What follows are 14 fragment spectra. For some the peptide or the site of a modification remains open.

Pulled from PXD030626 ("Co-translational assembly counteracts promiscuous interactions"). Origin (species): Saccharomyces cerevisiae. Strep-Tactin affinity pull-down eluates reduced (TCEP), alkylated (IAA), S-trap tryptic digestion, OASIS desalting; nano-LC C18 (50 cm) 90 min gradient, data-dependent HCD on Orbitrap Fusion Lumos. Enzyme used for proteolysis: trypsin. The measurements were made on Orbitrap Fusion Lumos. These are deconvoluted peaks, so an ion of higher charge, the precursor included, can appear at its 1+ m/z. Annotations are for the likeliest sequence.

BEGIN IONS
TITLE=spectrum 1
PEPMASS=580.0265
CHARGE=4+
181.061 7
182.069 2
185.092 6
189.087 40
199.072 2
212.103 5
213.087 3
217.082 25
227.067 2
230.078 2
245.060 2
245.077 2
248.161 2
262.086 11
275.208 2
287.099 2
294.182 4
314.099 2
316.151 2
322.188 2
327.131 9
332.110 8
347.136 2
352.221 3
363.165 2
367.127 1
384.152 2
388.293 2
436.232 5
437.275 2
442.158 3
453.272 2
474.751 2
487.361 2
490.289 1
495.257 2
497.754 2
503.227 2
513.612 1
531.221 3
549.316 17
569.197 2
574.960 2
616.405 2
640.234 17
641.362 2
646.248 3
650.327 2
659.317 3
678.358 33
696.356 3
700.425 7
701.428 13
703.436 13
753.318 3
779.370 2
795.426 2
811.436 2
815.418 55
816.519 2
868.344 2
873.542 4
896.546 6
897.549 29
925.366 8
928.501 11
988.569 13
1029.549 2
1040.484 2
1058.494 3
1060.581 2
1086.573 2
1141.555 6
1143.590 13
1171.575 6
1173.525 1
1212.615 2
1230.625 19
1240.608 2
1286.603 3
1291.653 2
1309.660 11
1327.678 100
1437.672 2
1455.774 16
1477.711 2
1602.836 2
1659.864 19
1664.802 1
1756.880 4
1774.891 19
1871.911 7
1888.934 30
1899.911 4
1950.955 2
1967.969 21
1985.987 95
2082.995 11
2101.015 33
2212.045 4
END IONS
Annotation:
* 1327.678 = y12
* 1985.987 = y18
* 815.418 = y6
* 189.087 = a2
* 2101.015 = y19
* 678.358 = y5
* 1888.934 = y17
* 217.082 = b2
* 1967.969 = y18-H2O
* 1230.625 = y11
* 1659.864 = y15
* 1774.891 = y16
* 549.316 = y4
* 1455.774 = y13
* 1143.590 = y10
* 928.501 = y7
* 2082.995 = y19-H2O
* 1309.660 = y12-H2O
* 327.131 = int DPN
* 332.110 = b3
* 1871.911 = y17-NH3
* 185.092 = int PS
* 212.103 = int PN
* 436.232 = y3
* 1756.880 = y16-H2O
* 2212.045 = y20-H2O
* 442.158 = int DPND
* 659.317 = int PNDGFK
* 531.221 = int PNDGF
* 213.087 = int DP
* 230.078 = int ND
* 1212.615 = y11-H2O
* 287.099 = int NDG
* 384.152 = int PNDG
* 245.077 = int ED
* 1602.836 = y14
* 199.072 = b2-H2O
* 314.099 = b3-H2O
* 1086.573 = y9
* 322.188 = y2
* 227.067 = int ED-H2O
* 1029.549 = y8
Proposed sequence: SEDPNDGFKPSGGTLHELNFR, 99%
Mods: none | Protein's organism: Saccharomyces cerevisiae | Neutral mass: 2316.077 Da

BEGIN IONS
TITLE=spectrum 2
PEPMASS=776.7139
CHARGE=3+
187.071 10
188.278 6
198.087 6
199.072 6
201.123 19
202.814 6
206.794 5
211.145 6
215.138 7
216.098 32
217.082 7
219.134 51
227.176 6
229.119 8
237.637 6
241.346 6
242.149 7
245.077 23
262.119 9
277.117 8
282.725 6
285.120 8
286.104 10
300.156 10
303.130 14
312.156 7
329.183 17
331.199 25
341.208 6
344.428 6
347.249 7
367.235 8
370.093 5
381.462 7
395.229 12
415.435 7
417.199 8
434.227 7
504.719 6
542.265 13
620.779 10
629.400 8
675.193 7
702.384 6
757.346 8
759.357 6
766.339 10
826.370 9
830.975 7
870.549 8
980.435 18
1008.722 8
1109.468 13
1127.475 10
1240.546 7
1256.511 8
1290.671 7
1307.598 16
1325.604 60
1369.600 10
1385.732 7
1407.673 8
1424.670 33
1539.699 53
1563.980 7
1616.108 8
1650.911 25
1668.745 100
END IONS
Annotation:
* 1668.745 = b15
* 1325.604 = b12
* 1539.699 = b14
* 219.134 = y2
* 1424.670 = b13
* 216.098 = int SQ
* 245.077 = int DE
* 201.123 = y2-H2O
* 329.183 = y3-H2O
* 1307.598 = b12-H2O
* 303.130 = int SQS
* 542.265 = b5-H2O
* 395.229 = b4-H2O
* 187.071 = b2
* 300.156 = b3
* 285.120 = int SQS-H2O
* 229.119 = int LD
* 417.199 = y4-NH3
* 217.082 = int DE-CO
* 434.227 = y4
* 227.176 = int IL
* 198.087 = int SQ-H2O
Proposed sequence: EGILM(+15.99)AVDHLDDVDEILSQSL, 90%
Mods: oxidation on M5 | Protein's organism: Saccharomyces cerevisiae | Neutral mass: 2327.120 Da

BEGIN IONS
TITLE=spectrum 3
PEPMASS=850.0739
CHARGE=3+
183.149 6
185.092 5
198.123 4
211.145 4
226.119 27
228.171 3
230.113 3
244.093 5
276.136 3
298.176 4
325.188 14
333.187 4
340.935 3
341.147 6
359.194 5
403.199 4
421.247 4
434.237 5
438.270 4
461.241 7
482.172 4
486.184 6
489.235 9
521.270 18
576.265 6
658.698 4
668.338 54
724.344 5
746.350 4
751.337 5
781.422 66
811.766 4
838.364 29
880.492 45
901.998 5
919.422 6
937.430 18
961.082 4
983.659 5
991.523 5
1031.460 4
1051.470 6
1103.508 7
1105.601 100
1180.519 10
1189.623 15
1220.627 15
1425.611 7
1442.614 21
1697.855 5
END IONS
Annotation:
* 1105.601 = y10
* 781.422 = y7
* 668.338 = y6
* 880.492 = y8
* 838.364 = b7
* 226.119 = int PQ
* 1442.614 = b12
* 521.270 = y5
* 937.430 = b8
* 1220.627 = y11
* 325.188 = int PQV
* 1180.519 = b10
* 489.235 = int PLYD
* 461.241 = b4
* 919.422 = b8-H2O
* 341.147 = int DPQ
* 576.265 = b5
* 1051.470 = b9
* 183.149 = int PL-CO
* 244.093 = int NE
* 434.237 = y4
* 185.092 = b2
* 991.523 = y9-NH3
* 438.270 = int PQVL
* 298.176 = b3
* 211.145 = int PL
* 198.123 = int PQ-CO
* 333.187 = y3
Proposed sequence: SPLYDFDVNEFDPQVLFSTGTR at M+1, 99%
Mods: none | Protein's organism: Saccharomyces cerevisiae | Neutral mass: 2547.200 Da (M+1 peak)

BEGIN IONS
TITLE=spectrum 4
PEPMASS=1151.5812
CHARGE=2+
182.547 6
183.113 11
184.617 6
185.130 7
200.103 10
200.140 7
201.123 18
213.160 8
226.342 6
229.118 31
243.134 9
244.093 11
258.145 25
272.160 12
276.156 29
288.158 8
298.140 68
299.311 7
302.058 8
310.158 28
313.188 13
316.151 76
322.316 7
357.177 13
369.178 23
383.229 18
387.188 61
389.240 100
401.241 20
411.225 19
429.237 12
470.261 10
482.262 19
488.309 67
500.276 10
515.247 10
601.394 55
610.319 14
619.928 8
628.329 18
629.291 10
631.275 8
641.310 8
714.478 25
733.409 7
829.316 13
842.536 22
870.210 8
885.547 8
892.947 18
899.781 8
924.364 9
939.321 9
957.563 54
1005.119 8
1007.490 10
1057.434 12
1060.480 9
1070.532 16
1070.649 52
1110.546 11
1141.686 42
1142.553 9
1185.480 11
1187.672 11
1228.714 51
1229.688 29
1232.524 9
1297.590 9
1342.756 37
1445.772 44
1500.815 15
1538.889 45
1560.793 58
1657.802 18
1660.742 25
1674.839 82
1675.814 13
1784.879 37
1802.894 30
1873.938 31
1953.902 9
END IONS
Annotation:
* 389.240 = y3
* 1674.839 = y15
* 316.151 = b3
* 298.140 = b3-H2O
* 488.309 = y4
* 387.188 = int DSLA
* 1560.793 = y14
* 601.394 = y5
* 957.563 = y8
* 1070.649 = y9
* 1228.714 = y11
* 1445.772 = y13
* 1141.686 = y10
* 1784.879 = y16-H2O
* 1342.756 = y12
* 1873.938 = y17
* 229.118 = b2
* 1802.894 = y16
* 276.156 = y2
* 258.145 = y2-H2O
* 714.478 = y6
* 842.536 = y7
* 401.241 = a4
* 411.225 = b4-H2O
* 482.262 = b5-H2O
* 628.329 = b6
* 201.123 = a2
* 1657.802 = y15-NH3
* 892.947 = y16-H2O++
* 610.319 = b6-H2O
* 313.188 = int LAQ
* 357.177 = int LDQ
* 1057.434 = b10-NH3
* 429.237 = b4
* 272.160 = int SLA
* 244.093 = int DQ
* 200.103 = int AQ
* 470.261 = int LDQL
* 500.276 = b5
* 1232.524 = b12
* 243.134 = int LE
* 213.160 = int LV
* 288.158 = a3
* 185.130 = int LA
Proposed sequence: IDSLAQNDCNSALDQLLVLEK, 99%
Mods: none | Protein's organism: Saccharomyces cerevisiae | Neutral mass: 2301.148 Da

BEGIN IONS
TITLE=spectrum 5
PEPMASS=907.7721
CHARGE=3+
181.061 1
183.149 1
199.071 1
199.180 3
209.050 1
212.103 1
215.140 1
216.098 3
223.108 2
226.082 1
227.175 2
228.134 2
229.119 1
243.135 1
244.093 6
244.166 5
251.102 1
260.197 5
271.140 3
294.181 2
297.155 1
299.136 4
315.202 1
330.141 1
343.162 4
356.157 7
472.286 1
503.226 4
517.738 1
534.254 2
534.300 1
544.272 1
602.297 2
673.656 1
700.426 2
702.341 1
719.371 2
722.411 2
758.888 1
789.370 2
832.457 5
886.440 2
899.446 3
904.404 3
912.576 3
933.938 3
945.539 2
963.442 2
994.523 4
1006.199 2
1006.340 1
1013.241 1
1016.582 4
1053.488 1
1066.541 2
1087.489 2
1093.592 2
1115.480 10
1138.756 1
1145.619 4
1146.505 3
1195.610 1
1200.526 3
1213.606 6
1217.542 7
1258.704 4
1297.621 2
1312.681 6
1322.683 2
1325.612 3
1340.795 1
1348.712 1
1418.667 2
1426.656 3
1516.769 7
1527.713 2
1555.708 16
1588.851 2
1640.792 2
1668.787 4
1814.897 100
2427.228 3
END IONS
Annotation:
* 1217.542 = y12
* 244.093 = b2
* 244.166 = y2
* 343.162 = b3
* 904.404 = y9
* 1146.505 = y11
* 216.098 = a2
* 963.442 = b9
* 789.370 = y8
* 315.202 = y3
* 702.341 = y7
* 544.272 = y5
* 226.082 = b2-H2O
Proposed sequence: NEVSSFIDAINLSIANQDSSANDAPK at M+1, 90%
Mods: none | Protein's organism: Saccharomyces cerevisiae | Neutral mass: 2720.294 Da (M+1 peak)

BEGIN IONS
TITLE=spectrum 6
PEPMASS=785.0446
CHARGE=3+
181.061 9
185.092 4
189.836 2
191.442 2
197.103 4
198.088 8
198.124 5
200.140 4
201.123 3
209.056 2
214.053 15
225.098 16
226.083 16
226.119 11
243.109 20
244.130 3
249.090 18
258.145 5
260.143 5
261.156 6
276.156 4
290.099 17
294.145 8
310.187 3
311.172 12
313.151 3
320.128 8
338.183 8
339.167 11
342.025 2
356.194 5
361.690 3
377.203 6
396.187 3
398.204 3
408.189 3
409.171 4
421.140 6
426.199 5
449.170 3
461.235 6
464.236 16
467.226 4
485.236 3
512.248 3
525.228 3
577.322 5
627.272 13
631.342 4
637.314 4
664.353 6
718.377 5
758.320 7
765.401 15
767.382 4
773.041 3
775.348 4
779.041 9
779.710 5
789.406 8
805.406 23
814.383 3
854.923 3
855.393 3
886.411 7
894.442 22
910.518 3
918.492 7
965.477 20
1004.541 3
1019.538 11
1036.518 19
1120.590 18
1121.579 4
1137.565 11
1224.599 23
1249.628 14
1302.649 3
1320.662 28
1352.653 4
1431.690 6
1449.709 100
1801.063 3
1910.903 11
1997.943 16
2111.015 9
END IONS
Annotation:
* 1449.709 = y14
* 1224.599 = y12
* 894.442 = y8
* 965.477 = y9
* 243.109 = b2
* 1036.518 = y10
* 290.099 = int SSD
* 1997.943 = y19
* 225.098 = b2-H2O
* 226.083 = b2-NH3
* 464.236 = y4
* 765.401 = y7
* 627.272 = b6-H2O
* 226.119 = int PQ
* 1910.903 = y18
* 1137.565 = y11
* 339.167 = b3-NH3
* 779.041 = precursor-H2O+++
* 2111.015 = y20
* 789.406 = y15++
* 338.183 = b3-H2O
* 886.411 = b8-H2O
* 758.320 = b7-H2O
* 664.353 = y6
* 1431.690 = y14-H2O
* 377.203 = y3
* 421.140 = int SSDM
* 577.322 = y5
* 426.199 = b4-NH3
* 260.143 = int MK
* 356.194 = b3
* 198.124 = int PQ-CO
* 258.145 = y2-H2O
* 1352.653 = y13
* 276.156 = y2
* 485.236 = int PQSTA
* 854.923 = y16++
* 201.123 = int IS
* 313.151 = int PQS
* 244.130 = int TAA
* 512.248 = b5-H2O
Proposed sequence: QNISSDMKPQSTAAETSISTEK, 99%
Mods: none | Protein's organism: Saccharomyces cerevisiae | Neutral mass: 2352.112 Da

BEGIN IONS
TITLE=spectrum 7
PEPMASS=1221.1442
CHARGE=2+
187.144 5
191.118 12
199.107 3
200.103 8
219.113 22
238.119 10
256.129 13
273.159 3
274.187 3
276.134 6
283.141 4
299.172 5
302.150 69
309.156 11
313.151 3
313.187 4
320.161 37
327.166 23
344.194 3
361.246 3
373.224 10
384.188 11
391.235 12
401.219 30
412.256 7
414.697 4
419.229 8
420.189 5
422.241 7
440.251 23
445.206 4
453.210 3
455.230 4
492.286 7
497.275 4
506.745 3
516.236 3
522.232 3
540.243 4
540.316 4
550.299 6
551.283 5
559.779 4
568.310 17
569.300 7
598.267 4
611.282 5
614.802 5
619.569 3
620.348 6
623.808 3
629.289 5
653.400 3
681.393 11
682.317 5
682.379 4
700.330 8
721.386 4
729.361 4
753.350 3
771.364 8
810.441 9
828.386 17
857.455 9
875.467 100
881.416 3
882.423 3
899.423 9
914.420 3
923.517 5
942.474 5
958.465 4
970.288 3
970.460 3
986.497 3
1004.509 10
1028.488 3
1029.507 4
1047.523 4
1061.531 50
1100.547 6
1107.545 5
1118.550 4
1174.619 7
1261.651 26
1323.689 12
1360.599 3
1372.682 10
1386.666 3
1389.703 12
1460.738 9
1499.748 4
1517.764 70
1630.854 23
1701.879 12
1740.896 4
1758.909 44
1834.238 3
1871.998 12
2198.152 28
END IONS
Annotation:
* 875.467 = y8
* 1517.764 = y15
* 1061.531 = y10
* 1758.909 = y18
* 2198.152 = y23
* 1261.651 = y12
* 327.166 = int PGTA
* 1630.854 = y16
* 440.251 = int PGTAI
* 256.129 = int PGT
* 1701.879 = y17
* 1871.998 = y19
* 1389.703 = y13
* 384.188 = int PGTQ
* 1004.509 = y9
* 238.119 = int PGT-H2O
* 1372.682 = y13-NH3
* 810.441 = b9
* 1460.738 = y14
* 857.455 = y8-H2O
* 200.103 = int AQ
* 569.300 = b6
* 492.286 = y4
* 1174.619 = y11
* 620.348 = y5
* 923.517 = b10
* 551.283 = b6-H2O
* 299.172 = int GAIG
* 682.379 = b7
* 1740.896 = y18-H2O
* 1499.748 = y15-H2O
* 721.386 = y6
* 313.187 = int AIGA
* 497.275 = int PGTAIG
* 986.497 = y9-H2O
* 361.246 = y3
Proposed sequence: LEPGTAIGAIGAQSIGEPGTQMTLK at M+1, 99%
Mods: none | Protein's organism: Saccharomyces cerevisiae | Neutral mass: 2440.274 Da (M+1 peak)

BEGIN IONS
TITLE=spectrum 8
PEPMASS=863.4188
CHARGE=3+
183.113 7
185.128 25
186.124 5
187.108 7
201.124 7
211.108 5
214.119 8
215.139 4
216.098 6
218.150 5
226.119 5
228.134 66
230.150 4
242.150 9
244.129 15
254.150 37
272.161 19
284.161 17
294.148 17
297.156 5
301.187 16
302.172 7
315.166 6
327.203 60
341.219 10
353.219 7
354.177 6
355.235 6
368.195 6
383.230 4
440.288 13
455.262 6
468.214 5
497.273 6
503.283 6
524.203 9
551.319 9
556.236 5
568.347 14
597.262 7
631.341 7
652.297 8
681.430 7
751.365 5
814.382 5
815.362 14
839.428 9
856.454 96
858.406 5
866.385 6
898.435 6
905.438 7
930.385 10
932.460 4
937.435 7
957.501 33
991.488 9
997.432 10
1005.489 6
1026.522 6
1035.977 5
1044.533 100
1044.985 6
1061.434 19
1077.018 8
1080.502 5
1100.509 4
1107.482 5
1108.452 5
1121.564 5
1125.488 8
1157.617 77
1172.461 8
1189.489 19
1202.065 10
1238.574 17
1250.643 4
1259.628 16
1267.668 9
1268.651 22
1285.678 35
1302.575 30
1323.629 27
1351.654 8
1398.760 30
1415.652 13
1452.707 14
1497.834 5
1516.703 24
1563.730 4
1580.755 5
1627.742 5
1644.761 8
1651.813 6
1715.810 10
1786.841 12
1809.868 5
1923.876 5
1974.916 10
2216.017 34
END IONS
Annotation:
* 228.134 = int VGA
* 254.150 = b3-H2O
* 1285.678 = b14
* 1398.760 = b15
* 1302.575 = y10
* 185.128 = b2
* 1516.703 = y12
* 1268.651 = b14-NH3
* 272.161 = b3
* 1061.434 = y8
* 1189.489 = y9
* 1238.574 = y10-CH4SO
* 294.148 = y2
* 244.129 = int SVG
* 815.362 = y6
* 1452.707 = y12-CH4SO
* 1415.652 = y11
* 1786.841 = y15
* 997.432 = y8-CH4SO
* 1715.810 = y14
* 1974.916 = y17
* 930.385 = y7
* 1202.065 = y22++
* 1267.668 = b14-H2O
* 524.203 = y4
* 652.297 = y5
* 1172.461 = y9-NH3
* 1125.488 = y9-CH4SO
* 1351.654 = y11-CH4SO
* 1644.761 = y13
* 905.438 = y16-CH4SO++
* 937.435 = y16++
* 353.219 = b4-H2O
* 1044.985 = y18++
* 315.166 = int SVGA
* 866.385 = y7-CH4SO
* 355.235 = int LLQ
* 1080.502 = y19++
* 858.406 = y14++
* 226.119 = int SVG-H2O
* 1580.755 = y13-CH4SO
* 751.365 = y6-CH4SO
* 1035.977 = y18-H2O++
* 1809.868 = y16-CH4SO
* 1627.742 = y13-NH3
* 1100.509 = y20-NH3++
* 230.150 = y2-CH4SO
Proposed sequence: AISVGANTSAAQTLLQMDYKDDM(+15.99)K at M+1, 99%
Mods: oxidation on M23 | Protein's organism: Saccharomyces cerevisiae | Neutral mass: 2587.235 Da (M+1 peak)

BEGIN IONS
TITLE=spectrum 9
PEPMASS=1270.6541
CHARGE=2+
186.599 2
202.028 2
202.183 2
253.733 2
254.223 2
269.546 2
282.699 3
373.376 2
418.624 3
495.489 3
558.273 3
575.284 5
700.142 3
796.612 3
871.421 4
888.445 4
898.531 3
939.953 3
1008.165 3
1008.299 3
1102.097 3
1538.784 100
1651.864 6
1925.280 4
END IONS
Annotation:
* 1538.784 = y13
* 1651.864 = y14
* 575.284 = b5
* 888.445 = b8
* 871.421 = b8-NH3
Proposed sequence: EAFNLEALLPPQVNTLDEQLER at M+1, 60%
Neutral mass: 2539.294 Da (M+1 peak)

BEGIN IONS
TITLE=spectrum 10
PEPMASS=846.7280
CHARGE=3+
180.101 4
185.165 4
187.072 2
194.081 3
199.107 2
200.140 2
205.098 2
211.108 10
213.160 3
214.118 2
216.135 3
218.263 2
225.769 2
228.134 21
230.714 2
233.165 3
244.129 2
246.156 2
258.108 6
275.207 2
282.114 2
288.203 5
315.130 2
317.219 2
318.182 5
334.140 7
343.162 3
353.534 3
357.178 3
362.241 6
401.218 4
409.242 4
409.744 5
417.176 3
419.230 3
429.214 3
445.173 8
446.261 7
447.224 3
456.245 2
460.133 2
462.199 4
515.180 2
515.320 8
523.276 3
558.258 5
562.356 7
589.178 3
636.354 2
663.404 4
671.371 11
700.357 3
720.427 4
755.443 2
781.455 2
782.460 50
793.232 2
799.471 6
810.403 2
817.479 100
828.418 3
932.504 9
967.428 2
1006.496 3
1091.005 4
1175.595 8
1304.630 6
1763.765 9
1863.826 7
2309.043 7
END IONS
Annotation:
* 817.479 = y8
* 228.134 = b2
* 211.108 = b2-NH3
* 1763.765 = y16
* 932.504 = y9
* 1175.595 = y11
* 334.140 = int EGF
* 2309.043 = y21
* 562.356 = y5
* 1304.630 = y12
* 799.471 = y8-H2O
* 258.108 = int QE
* 362.241 = y3
* 318.182 = int GFI
* 409.744 = y8++ isotope
* 185.165 = int IV-CO
* 663.404 = y6
* 409.242 = y8++
* 720.427 = y7
* 462.199 = int QEGF
* 213.160 = int IV
* 357.178 = b3
* 343.162 = int PGTS
* 216.135 = int SK
* 447.224 = int EGFI
* 460.133 = int NDDD
* 456.245 = int PGTSI
* 187.072 = int EG
* 214.118 = int VN
* 200.140 = a2
* 275.207 = y2
* 205.098 = int GF
* 315.130 = int QEG
Proposed sequence: VQEGFIVNDDDENEDPGTSISKK at M+2, 98%
Mods: none | Protein's organism: Saccharomyces cerevisiae | Neutral mass: 2537.162 Da (M+2 peak)

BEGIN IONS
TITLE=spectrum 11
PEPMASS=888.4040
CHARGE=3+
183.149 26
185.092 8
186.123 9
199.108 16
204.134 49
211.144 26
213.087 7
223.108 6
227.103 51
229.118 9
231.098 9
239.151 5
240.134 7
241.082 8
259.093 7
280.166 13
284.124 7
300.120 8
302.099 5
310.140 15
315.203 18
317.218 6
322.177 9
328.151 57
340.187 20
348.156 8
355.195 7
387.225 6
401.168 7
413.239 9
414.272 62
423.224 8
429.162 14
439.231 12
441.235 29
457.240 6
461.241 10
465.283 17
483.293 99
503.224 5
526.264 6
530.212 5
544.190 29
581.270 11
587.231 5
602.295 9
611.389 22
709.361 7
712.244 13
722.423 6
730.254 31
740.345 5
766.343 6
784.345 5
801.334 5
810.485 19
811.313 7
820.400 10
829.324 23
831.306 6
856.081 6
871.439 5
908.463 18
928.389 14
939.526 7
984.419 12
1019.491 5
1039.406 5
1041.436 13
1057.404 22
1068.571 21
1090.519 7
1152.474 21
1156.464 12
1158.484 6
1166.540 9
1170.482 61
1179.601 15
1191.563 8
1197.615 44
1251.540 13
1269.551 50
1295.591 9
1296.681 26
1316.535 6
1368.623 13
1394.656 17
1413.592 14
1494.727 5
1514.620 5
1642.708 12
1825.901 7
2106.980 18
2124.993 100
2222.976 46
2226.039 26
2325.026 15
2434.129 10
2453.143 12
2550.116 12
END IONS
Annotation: no ion series assigned
Proposed sequence: unassigned
Neutral mass: 2662.190 Da

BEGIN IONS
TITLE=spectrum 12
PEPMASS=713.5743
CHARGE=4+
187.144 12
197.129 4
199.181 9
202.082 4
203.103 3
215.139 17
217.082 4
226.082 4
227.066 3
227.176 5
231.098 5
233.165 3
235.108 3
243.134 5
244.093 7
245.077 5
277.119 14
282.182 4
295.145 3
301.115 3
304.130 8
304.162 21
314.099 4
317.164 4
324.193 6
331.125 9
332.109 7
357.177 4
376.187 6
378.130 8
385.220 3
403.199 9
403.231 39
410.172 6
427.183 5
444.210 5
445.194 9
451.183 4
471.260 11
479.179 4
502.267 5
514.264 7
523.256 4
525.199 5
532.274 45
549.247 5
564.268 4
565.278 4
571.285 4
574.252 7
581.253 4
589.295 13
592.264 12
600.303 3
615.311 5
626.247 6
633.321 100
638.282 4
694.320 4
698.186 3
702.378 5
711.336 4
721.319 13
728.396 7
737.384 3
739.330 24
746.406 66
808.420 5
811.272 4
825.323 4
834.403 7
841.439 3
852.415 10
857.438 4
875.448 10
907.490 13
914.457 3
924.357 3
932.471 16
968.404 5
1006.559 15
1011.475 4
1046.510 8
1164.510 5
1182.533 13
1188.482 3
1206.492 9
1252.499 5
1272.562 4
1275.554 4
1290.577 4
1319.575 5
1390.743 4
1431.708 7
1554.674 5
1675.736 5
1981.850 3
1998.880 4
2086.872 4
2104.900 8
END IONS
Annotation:
* 633.321 = y5
* 746.406 = y6
* 532.274 = y4
* 403.231 = y3
* 739.330 = b6
* 304.162 = y2
* 215.139 = b2
* 932.471 = y8
* 721.319 = b6-H2O
* 187.144 = a2
* 592.264 = b5
* 852.415 = b7
* 875.448 = y7
* 199.181 = int LI-CO
* 445.194 = b4
* 1206.492 = b10
* 1046.510 = y9
* 378.130 = int DDF
* 244.093 = int EN
* 514.264 = y4-H2O
* 574.252 = b5-H2O
* 332.109 = int TDD
* 728.396 = y6-H2O
* 834.403 = b7-H2O
* 410.172 = int DFF
* 525.199 = int DDFF
* 245.077 = int ED
* 243.134 = int IE
* 1319.575 = b11
* 615.311 = y5-H2O
* 427.183 = b4-H2O
* 231.098 = int TE
* 227.176 = int LI
* 202.082 = int SN
* 197.129 = b2-H2O
* 317.164 = y5++
* 1290.577 = y11
* 523.256 = int DFFI
* 564.268 = a5
* 857.438 = y7-H2O
* 711.336 = a6
* 1272.562 = y11-H2O
* 479.179 = int TDDF
* 314.099 = int TDD-H2O
* 217.082 = int TD
* 226.082 = int EN-H2O
* 301.115 = int ENG
* 295.145 = int FF
* 227.066 = int ED-H2O
* 385.220 = y3-H2O
* 1981.850 = y17-H2O
* 914.457 = y8-H2O
* 1188.482 = b10-H2O
* 203.103 = int TE-CO
Proposed sequence: LTDDFFISNELIEDENGELTEVER with an aluminium ion in place of three protons (+23.958 Da) (unlocalised), 90%
Protein's organism: Saccharomyces cerevisiae | Neutral mass: 2850.268 Da

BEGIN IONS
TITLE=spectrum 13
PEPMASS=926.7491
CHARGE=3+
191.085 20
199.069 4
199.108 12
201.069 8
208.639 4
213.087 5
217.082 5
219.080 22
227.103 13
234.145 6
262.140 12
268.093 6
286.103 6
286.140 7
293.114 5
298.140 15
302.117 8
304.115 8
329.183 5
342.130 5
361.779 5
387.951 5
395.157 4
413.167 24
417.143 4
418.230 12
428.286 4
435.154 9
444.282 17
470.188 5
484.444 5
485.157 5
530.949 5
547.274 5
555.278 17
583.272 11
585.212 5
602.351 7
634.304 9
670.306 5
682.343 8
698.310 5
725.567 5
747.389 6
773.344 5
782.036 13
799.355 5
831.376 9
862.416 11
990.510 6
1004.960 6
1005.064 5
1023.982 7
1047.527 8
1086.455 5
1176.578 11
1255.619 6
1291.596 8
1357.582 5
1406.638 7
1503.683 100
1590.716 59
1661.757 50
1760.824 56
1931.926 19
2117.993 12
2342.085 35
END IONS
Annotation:
* 1503.683 = y14
* 1590.716 = y15
* 1760.824 = y17
* 1661.757 = y16
* 413.167 = int DPEA
* 219.080 = b2
* 191.085 = a2
* 298.140 = int PEA
* 227.103 = int PE
* 262.140 = y2
* 418.230 = y4
* 199.108 = int PE-CO
* 862.416 = y8
* 583.272 = int PEADGI
* 1176.578 = y11
* 435.154 = b4
* 634.304 = y6
* 831.376 = y16++
* 1047.527 = y10
* 302.117 = b3-H2O
* 201.069 = b2-H2O
* 304.115 = int STD
* 1291.596 = y12
* 286.140 = int DGI
* 1406.638 = y13
* 747.389 = y7
* 990.510 = y9
* 286.103 = int STD-H2O
* 470.188 = int PEADG
* 342.130 = int DPE
* 547.274 = y5
* 217.082 = int TD
* 213.087 = int DP
* 417.143 = b4-H2O
* 199.069 = int TD-H2O
Proposed sequence: MSTDPEADGIVASPDDEGKDLSEGVDK at M+1, 99%
Mods: none | Protein's organism: Saccharomyces cerevisiae | Neutral mass: 2777.225 Da (M+1 peak)

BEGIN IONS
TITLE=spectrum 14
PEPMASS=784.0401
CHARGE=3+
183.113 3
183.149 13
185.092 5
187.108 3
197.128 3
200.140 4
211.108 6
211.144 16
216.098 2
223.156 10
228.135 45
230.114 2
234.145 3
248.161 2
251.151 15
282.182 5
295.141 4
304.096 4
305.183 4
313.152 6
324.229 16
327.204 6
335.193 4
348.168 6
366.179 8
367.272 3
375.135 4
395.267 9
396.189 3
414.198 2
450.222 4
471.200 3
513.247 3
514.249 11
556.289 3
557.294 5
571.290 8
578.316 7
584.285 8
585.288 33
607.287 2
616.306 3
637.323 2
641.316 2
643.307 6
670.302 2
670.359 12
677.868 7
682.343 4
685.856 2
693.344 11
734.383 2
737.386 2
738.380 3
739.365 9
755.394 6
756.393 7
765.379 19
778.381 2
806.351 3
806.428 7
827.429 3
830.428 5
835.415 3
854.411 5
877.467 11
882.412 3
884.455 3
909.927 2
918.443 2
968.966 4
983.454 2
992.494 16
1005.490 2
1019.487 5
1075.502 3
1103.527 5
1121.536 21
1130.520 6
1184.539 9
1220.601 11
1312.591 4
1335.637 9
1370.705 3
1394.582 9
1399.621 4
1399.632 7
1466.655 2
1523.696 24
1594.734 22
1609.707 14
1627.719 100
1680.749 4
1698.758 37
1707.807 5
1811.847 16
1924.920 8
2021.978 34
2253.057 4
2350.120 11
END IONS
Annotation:
* 1523.696 = y14
* 1594.734 = y15
* 1121.536 = y10
* 992.494 = y9
* 877.467 = y8
* 693.344 = y6
* 1220.601 = y11
* 2350.120 = precursor
* 739.365 = b7-NH3
* 1335.637 = y12
* 756.393 = b7
* 578.316 = y5
* 806.428 = y7
* 643.307 = b6
* 313.152 = b3
* 1130.520 = b11
* 1103.527 = y10-H2O
* 1707.807 = y16
* 185.092 = b2
* 1019.487 = y19++
* 854.411 = y16++
* 304.096 = int GMD
* 2253.057 = y21
* 335.193 = y3
* 968.966 = y18++
* 450.222 = y4
* 295.141 = b3-H2O
* 375.135 = int AGMD
* 396.189 = b4-H2O
* 884.455 = b9
* 827.429 = b8
* 738.380 = b7-H2O
* 414.198 = b4
* 909.927 = y17-NH3++
* 918.443 = y17++
* 248.161 = y2
Proposed sequence: PSQTTQLAGMDVEDALDKDSTK, 99%
Mods: none | Protein's organism: Saccharomyces cerevisiae | Neutral mass: 2349.098 Da